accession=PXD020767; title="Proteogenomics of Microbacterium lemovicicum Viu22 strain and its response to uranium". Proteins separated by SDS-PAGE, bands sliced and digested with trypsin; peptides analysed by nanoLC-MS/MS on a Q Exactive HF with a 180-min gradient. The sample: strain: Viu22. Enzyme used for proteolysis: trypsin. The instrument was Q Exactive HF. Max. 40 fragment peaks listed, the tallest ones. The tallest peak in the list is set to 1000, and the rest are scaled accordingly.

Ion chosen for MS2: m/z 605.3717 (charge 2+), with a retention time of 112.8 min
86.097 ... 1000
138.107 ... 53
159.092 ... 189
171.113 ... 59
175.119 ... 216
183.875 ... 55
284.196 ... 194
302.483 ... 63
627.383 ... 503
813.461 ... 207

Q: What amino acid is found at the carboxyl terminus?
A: Residue: arginine (R).

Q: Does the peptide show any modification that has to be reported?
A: No modification to report.

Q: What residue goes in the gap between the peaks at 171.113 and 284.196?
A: gap=113.083; residue=leucine or isoleucine (L/I); residue mass=113.084

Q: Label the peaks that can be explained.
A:
* 175.12 = y(1) +R
* 627.38 = y(5)
* 813.46 = y(6) +W
* 171.11 = b(2) +IG
* 284.20 = b(3) +L
* 86.10 = L/I immonium
* 159.09 = W immonium

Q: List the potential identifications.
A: IGLLWPIIER (0.99)

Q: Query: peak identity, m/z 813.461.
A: At m/z 813.461 the ion is y(6), which denotes the last 6 residues (WPIIER), charge 1+.

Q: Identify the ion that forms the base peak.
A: For m/z 86.097, the assignment is L/I immonium: the immonium ion of leucine or isoleucine.